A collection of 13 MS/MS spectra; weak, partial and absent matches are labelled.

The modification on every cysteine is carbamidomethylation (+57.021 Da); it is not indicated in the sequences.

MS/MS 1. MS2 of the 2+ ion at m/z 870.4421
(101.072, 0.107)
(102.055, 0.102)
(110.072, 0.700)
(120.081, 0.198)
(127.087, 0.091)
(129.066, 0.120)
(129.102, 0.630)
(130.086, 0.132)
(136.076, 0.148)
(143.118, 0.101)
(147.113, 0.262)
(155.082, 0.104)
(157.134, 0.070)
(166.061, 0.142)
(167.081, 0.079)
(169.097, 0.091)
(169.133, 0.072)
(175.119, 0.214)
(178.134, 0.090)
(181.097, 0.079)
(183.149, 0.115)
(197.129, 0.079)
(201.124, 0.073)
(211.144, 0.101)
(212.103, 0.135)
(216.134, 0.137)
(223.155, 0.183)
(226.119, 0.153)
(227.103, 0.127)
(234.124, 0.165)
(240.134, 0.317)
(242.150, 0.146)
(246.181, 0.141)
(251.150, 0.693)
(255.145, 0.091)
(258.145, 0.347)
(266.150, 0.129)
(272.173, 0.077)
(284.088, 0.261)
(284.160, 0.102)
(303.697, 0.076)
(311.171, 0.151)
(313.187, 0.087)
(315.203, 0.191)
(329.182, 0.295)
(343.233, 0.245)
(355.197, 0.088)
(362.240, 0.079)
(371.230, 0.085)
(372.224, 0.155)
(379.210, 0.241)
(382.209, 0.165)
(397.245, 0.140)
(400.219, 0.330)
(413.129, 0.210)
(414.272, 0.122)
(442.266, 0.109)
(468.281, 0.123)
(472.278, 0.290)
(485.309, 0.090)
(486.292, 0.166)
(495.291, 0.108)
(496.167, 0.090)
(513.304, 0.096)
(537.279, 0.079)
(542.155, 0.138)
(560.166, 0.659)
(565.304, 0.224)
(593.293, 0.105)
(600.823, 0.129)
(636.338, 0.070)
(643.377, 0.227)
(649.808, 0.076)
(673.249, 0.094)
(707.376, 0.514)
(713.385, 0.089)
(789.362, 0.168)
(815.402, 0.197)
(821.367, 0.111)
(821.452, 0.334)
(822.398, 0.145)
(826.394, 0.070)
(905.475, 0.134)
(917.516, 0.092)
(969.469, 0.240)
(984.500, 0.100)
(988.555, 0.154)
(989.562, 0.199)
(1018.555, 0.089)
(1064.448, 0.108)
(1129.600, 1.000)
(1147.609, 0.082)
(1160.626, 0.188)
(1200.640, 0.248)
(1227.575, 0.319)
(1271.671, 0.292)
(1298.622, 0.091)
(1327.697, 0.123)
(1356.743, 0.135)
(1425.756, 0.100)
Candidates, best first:
1. LSGLAAPDYTRLS[+79.9663]PAK 0.70
2. LSGLAAPDYT[+79.9663]RLSPAK 0.30
Protein: Histone-lysine N-methyltransferase, H3 lysine-79 specific (DOT1L, Q8TEK3)
Precursor neutral mass: 1738.870 Da
Labelled peaks (top candidate):
129.102: y1-H2O
130.086: y1-NH3
136.076: immonium Y
147.113: y1
201.124: b2
240.134: b3-H2O
242.150: int. GLA
258.145: b3
313.187: int. GLAA
315.203: y3
329.182: int. SGLA
343.233: a4
371.230: b4
414.272: a5
442.266: b5
485.309: a6
495.291: b6-H2O
513.304: b6
565.304: y10-H3PO4^2+
600.823: y11-H3PO4^2+
636.338: y12-H3PO4^2+
649.808: y11^2+
707.376: b8-H2O
821.452: prec-H3PO4^2+
917.516: y8-H3PO4
1129.600: y10-H3PO4
1200.640: y11-H3PO4
1227.575: y10
1271.671: y12-H3PO4
1298.622: y11
1327.697: b13-H3PO4

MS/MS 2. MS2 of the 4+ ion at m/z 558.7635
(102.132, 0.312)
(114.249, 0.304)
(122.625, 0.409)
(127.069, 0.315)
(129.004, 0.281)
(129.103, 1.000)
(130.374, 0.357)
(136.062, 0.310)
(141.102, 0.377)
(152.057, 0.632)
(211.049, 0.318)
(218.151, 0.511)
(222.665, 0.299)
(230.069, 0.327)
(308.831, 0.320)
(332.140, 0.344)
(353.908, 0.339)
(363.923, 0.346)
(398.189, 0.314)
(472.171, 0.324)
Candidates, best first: not identified
Precursor neutral mass: 2231.025 Da

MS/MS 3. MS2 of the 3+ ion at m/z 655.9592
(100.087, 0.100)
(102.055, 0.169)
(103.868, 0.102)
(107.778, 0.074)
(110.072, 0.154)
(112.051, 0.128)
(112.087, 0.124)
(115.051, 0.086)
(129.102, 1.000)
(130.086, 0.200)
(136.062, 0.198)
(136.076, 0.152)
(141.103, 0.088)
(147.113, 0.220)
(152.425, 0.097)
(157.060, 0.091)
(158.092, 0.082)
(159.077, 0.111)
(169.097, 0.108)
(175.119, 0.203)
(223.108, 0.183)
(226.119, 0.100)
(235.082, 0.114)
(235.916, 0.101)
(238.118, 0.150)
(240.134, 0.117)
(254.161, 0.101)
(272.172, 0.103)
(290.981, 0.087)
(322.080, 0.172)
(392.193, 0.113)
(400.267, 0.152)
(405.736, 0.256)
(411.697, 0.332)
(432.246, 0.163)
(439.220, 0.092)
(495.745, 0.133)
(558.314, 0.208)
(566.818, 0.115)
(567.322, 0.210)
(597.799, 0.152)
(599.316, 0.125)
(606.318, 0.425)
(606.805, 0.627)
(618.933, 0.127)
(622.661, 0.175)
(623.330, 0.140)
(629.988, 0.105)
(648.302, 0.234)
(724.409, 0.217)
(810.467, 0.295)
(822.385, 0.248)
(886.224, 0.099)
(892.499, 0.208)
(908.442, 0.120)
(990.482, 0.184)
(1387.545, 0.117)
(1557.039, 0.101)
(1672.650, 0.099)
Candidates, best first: no peptide assigned
Precursor neutral mass: 1964.856 Da

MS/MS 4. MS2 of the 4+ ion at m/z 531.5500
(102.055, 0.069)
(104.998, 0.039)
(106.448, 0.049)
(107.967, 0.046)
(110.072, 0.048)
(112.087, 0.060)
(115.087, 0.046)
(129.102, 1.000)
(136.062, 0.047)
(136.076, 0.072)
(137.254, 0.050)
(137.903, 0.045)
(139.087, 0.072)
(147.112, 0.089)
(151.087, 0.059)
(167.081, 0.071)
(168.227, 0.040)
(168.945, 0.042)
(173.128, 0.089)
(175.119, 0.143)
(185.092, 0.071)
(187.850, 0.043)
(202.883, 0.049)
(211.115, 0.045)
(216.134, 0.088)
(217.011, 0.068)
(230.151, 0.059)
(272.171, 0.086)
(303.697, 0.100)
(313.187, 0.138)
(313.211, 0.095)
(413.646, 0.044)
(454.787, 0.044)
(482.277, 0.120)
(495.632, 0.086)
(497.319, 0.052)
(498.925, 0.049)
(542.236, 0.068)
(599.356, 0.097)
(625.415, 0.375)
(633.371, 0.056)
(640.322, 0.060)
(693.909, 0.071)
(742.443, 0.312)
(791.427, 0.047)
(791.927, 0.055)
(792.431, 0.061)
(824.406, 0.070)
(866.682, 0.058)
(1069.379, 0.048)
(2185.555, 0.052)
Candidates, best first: none found
Precursor neutral mass: 2122.171 Da

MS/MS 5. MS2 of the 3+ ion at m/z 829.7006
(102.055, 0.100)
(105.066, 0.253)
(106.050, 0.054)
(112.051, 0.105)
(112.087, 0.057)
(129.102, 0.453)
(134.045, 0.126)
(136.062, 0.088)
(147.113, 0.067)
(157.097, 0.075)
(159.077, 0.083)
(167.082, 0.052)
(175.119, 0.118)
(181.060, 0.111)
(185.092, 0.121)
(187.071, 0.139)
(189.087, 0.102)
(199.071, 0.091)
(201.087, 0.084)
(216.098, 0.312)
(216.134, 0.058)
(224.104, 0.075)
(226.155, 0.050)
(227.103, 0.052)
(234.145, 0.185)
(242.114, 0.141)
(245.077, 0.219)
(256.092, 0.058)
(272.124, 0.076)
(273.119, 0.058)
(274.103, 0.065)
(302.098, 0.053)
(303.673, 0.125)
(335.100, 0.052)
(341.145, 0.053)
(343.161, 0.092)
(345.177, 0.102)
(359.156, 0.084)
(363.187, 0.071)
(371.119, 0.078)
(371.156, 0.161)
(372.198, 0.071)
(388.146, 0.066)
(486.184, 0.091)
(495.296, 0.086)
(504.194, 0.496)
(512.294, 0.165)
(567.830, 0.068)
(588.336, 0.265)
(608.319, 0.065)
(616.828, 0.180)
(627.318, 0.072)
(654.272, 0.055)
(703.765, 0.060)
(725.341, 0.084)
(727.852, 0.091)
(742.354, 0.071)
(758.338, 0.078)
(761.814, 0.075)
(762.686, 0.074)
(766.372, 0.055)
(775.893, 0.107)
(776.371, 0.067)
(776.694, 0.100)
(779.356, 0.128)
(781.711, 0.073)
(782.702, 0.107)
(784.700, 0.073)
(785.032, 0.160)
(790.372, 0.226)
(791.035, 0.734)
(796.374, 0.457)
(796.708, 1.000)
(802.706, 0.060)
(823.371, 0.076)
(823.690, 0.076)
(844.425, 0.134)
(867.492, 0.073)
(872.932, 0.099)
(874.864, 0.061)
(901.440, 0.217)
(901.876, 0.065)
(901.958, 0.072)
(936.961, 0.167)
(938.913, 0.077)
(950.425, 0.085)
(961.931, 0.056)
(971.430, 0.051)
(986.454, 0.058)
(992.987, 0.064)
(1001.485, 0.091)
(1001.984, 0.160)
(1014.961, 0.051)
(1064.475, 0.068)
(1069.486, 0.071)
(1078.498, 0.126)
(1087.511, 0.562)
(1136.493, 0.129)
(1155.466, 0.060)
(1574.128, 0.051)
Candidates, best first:
1. SQGDEAGGHGEDRPEPLS[+79.9663]PKESK 0.99
Calculated monoisotopic mass: 2486.0711 Da
Protein: Opioid growth factor receptor (OGFR, Q9NZT2)
Precursor neutral mass: 2486.080 Da
Labelled peaks:
102.055: immonium E
112.087: immonium R-NH3
129.102: y1-H2O
147.113: y1
199.071: b2-NH3
216.098: b2
216.134: y2-H2O
234.145: y2
256.092: b3-NH3
273.119: b3
302.098: int. GDE
345.177: y3-H2O
363.187: y3
371.119: b4-NH3
388.146: b4
504.194: b11-H2O^2+
588.336: y5
761.814: b15^2+
775.893: y14-H3PO4^2+
796.374: y13^2+
823.690: prec-H2O^3+
844.425: y15-H3PO4^2+
867.492: y8-H3PO4
872.932: y16-H3PO4^2+
901.440: y17-H3PO4^2+
936.961: y18-H3PO4^2+
950.425: y17^2+
1001.485: y19-H3PO4^2+
1001.984: y19-H3PO4^2+ 13C
1087.511: y21-H3PO4^2+
1136.493: y21^2+

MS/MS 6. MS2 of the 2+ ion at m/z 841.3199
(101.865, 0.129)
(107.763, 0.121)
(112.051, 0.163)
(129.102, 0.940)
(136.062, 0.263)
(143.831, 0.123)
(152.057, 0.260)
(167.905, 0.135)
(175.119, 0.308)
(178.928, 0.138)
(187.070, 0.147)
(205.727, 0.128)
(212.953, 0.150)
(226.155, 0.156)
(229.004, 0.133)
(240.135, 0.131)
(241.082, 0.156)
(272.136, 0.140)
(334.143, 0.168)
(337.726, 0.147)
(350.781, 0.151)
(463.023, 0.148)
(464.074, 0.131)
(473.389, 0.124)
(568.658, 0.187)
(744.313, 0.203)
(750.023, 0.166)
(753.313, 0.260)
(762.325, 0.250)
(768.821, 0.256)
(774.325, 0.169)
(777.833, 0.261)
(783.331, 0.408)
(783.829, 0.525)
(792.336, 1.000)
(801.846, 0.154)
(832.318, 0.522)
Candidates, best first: none found
Precursor neutral mass: 1680.625 Da

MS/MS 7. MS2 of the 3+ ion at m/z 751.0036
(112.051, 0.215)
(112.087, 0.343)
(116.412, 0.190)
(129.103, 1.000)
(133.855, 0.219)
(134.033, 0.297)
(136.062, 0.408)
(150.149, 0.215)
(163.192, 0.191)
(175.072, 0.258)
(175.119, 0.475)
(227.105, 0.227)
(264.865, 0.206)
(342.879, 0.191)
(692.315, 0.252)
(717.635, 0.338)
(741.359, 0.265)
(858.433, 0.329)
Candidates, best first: no confident match
Precursor neutral mass: 2249.989 Da

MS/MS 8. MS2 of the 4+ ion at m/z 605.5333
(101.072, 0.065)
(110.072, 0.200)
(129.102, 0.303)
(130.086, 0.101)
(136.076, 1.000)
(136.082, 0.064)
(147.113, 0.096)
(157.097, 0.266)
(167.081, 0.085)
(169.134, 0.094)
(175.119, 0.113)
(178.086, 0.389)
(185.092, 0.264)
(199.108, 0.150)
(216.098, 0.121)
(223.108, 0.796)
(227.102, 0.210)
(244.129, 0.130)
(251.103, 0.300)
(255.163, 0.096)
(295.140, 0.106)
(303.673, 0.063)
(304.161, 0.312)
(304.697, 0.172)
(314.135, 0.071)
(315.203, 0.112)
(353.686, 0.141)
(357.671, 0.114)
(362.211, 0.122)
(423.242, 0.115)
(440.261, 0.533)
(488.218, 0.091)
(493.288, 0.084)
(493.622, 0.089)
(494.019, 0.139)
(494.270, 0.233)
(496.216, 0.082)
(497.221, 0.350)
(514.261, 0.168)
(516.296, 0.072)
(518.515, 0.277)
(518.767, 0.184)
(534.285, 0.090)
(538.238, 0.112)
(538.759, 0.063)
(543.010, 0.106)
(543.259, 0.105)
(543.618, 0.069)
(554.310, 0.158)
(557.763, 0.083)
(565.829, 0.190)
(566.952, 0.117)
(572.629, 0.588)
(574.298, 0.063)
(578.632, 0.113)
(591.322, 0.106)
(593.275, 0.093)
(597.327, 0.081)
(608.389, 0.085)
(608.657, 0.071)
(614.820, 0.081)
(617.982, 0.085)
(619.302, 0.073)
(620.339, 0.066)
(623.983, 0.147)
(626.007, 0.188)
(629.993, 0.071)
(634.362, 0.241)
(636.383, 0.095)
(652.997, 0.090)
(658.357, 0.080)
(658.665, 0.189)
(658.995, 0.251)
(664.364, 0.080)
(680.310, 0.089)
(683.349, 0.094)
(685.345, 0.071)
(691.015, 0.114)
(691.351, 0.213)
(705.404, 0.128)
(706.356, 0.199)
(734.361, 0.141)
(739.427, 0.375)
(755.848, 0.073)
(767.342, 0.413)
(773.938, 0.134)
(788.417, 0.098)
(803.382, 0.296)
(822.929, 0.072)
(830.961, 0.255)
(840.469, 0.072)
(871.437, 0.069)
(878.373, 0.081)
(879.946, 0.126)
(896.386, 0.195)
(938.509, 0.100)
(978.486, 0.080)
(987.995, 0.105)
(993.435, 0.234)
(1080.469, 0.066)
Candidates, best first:
1. YSPSQNS[+79.9663]PIHHIPSRRS[+79.9663]PAK 0.70
2. YSPSQNS[+79.9663]PIHHIPS[+79.9663]RRSPAK 0.25
Protein: Bcl-2-associated transcription factor 1 (BCLAF1, Q9NYF8)
Precursor neutral mass: 2418.104 Da
Labelled peaks (top candidate):
101.072: immonium Q
110.072: immonium H
129.102: y1-H2O
130.086: y1-NH3
136.076: immonium Y
147.113: y1
223.108: a2
251.103: b2
315.203: y3
543.010: y18^4+
543.259: y18^4+ 13C
565.829: y10-H3PO4^2+
614.820: y10^2+
634.362: y11-H3PO4^2+
683.349: y11^2+
739.427: y13-H3PO4^2+
788.417: y13^2+
822.929: y14-H3PO4^2+
879.946: y15-H3PO4^2+
978.486: y8

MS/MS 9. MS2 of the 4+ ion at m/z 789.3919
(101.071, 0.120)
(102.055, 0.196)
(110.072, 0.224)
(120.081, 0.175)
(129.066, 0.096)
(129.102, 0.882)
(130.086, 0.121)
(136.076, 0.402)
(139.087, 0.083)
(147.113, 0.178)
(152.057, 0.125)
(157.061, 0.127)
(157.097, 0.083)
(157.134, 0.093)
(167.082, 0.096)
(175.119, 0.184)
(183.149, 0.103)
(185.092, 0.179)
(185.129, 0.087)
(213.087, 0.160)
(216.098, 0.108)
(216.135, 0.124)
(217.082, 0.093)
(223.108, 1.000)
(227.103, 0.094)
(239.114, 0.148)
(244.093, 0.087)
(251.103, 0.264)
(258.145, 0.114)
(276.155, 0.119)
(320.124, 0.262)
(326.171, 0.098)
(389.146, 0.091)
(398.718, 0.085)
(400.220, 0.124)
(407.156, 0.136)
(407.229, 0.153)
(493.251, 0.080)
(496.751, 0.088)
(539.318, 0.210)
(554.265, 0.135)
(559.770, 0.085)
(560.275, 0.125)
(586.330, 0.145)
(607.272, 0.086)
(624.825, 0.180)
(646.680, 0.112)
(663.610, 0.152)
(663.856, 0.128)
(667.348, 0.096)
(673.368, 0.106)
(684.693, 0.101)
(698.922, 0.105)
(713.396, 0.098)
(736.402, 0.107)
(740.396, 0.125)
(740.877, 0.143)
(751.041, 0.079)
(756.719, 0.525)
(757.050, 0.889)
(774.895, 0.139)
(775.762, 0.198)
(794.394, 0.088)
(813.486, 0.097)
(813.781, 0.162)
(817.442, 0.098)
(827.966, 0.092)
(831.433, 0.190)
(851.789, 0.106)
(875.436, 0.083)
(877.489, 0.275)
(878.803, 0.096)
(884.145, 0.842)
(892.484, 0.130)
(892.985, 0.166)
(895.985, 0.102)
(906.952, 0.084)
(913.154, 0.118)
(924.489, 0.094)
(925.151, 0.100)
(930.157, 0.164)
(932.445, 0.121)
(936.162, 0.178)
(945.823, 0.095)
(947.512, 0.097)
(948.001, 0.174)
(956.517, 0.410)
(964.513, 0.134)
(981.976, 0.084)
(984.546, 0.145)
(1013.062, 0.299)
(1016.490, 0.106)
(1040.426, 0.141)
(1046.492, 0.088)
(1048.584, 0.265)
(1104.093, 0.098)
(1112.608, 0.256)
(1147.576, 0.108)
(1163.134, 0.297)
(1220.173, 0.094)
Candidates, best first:
1. SYS[+79.9663]SPDITQAIQEEEKRKPTVTPTVNR 0.45
2. SYSS[+79.9663]PDITQAIQEEEKRKPTVTPTVNR 0.45
Protein: Ubiquitin carboxyl-terminal hydrolase 8 (USP8, P40818)
Precursor neutral mass: 3153.538 Da
Labelled peaks (top candidate):
101.071: immonium Q
102.055: immonium E
136.076: immonium Y
175.119: y1
223.108: a2
251.103: b2
320.124: b3-H3PO4
326.171: int. PDI
407.156: b4-H3PO4
586.330: y5
698.922: y12^2+
775.762: y20^3+
827.966: y14^2+
851.789: y22^3+
884.145: y23^3+
892.484: y15^2+
892.985: y15^2+ 13C
913.154: y24^3+
947.512: y16-H2O^2+
948.001: y16-NH3^2+
956.517: y16^2+
984.546: y9
1013.062: y17^2+
1048.584: y18^2+
1104.093: y19-NH3^2+
1163.134: y20^2+

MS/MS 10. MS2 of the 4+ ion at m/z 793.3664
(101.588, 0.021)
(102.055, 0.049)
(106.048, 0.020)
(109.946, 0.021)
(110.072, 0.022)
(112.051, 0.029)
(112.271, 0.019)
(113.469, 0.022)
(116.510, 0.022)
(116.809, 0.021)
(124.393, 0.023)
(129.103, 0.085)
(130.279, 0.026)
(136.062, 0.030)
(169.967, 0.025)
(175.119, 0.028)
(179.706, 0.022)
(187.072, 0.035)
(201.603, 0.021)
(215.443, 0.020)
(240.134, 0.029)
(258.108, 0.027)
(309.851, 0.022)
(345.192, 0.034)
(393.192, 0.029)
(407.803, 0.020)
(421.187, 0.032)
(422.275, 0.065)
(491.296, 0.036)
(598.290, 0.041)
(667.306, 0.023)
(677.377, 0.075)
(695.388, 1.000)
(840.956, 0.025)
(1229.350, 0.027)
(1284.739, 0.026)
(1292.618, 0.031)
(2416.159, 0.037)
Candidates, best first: unknown
Precursor neutral mass: 3169.436 Da

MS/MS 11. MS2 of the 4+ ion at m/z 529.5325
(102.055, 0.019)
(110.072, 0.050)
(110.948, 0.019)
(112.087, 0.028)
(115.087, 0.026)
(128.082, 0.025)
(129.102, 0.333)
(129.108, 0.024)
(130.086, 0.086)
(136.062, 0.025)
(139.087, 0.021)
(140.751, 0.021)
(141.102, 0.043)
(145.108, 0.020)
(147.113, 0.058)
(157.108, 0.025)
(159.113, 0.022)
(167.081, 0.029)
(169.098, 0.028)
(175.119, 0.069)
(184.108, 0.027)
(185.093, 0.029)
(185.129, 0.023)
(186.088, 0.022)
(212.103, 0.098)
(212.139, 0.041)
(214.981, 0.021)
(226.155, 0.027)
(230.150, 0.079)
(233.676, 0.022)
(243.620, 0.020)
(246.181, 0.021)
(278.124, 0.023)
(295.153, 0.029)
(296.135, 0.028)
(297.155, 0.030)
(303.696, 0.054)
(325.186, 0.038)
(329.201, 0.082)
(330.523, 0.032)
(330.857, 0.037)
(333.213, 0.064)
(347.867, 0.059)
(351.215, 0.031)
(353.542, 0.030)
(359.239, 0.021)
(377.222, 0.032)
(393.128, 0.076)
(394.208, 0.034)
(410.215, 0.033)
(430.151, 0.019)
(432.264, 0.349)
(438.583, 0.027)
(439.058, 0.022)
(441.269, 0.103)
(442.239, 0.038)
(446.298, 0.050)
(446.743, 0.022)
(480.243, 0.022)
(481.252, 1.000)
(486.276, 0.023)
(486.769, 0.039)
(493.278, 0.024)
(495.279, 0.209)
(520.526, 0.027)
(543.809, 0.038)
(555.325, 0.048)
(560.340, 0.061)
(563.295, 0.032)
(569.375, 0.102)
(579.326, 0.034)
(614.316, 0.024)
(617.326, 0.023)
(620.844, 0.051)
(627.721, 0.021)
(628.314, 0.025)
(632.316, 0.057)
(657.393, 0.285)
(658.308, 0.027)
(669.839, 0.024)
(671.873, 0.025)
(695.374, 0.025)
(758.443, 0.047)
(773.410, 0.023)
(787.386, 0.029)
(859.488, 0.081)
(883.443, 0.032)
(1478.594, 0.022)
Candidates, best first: unknown
Precursor neutral mass: 2114.101 Da

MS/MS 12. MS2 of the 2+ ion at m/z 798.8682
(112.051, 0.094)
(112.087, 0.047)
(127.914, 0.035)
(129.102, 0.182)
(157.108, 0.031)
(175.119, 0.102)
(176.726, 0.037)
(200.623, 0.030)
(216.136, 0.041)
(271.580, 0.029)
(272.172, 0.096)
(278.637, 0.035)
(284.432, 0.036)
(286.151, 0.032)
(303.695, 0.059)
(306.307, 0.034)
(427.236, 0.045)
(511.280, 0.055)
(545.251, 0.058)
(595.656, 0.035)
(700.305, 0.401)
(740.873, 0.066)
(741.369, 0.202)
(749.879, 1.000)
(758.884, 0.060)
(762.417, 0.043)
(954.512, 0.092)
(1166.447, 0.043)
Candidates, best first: none found
Precursor neutral mass: 1595.722 Da

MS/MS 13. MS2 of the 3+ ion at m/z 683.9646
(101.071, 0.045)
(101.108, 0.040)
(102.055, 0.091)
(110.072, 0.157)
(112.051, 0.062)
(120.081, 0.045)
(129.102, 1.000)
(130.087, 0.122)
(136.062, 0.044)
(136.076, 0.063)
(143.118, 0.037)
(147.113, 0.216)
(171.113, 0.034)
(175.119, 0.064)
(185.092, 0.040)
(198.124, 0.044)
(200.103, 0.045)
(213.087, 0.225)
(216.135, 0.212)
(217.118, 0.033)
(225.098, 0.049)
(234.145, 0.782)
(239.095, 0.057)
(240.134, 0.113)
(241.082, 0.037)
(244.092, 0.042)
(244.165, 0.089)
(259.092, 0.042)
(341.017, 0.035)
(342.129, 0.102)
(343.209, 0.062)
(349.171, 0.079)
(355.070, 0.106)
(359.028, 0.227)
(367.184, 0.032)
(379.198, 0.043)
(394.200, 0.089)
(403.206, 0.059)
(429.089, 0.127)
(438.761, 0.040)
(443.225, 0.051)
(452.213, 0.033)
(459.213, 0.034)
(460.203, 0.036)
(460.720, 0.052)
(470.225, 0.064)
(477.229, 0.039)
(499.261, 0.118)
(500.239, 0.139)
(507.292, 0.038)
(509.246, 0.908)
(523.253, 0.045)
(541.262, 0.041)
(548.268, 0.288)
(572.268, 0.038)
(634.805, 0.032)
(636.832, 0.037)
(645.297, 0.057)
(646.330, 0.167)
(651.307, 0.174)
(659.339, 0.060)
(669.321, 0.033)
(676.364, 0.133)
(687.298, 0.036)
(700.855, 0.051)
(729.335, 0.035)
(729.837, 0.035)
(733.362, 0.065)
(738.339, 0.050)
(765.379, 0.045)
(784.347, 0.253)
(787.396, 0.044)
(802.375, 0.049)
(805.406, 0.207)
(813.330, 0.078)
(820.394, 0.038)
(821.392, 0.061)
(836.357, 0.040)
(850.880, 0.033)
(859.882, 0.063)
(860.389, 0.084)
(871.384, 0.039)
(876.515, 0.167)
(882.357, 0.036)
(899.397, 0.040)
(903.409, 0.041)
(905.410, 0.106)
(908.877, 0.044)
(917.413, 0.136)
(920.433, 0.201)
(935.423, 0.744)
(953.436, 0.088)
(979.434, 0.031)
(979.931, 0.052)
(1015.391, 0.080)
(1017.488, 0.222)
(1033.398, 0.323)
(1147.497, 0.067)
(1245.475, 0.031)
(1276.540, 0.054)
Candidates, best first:
1. VSRSS[+79.9663]FSSDPDEKAQDSK 0.45
2. VSRS[+79.9663]SFSSDPDEKAQDSK 0.40
3. VSRSSFS[+79.9663]SDPDEKAQDSK 0.05
4. VS[+79.9663]RSSFSSDPDEKAQDSK 0.05
Protein: Proliferation marker protein Ki-67 (MKI67, P46013)
Precursor neutral mass: 2048.872 Da
Labelled peaks (top candidate):
101.071: immonium Q
101.108: immonium K
102.055: immonium E
120.081: immonium F
129.102: y1-H2O
130.087: y1-NH3
147.113: y1
185.092: int. DP-CO
200.103: int. AQ
213.087: int. DP
216.135: y2-H2O
217.118: y2-NH3
234.145: y2
244.092: int. QD
342.129: int. PDE
343.209: b3
349.171: y3
367.184: b7-H3PO4^2+
394.200: y7-H2O^2+
403.206: y7^2+
443.225: int. KAQD
459.213: y4-H2O
460.203: y4-NH3
460.720: y8^2+
470.225: int. PDEK
477.229: y4
499.261: b5-H3PO4
500.239: y9-H2O^2+
509.246: y9^2+
541.262: int. PDEKA
548.268: y5
646.330: b6-H3PO4
651.307: prec-H3PO4^3+
659.339: y6-NH3
669.321: int. PDEKAQ
676.364: y6
733.362: b7-H3PO4
738.339: b14-H3PO4^2+
787.396: y7-H2O
802.375: b15-H3PO4^2+
805.406: y7
813.330: b7-H2O
820.394: b8-H3PO4
859.882: b16-H3PO4^2+
860.389: b16-H3PO4^2+ 13C
903.409: y8-NH3
908.877: b16^2+
920.433: y8
935.423: b9-H3PO4
1015.391: b9-H2O
1017.488: y9
1033.398: b9
1147.497: b11-H3PO4
1245.475: b11
1276.540: b12-H3PO4

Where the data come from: Sample species: Homo sapiens. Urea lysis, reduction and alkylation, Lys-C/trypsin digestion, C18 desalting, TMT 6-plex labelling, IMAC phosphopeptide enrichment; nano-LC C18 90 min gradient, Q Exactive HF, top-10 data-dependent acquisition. These spectra were measured on Q Exactive HF.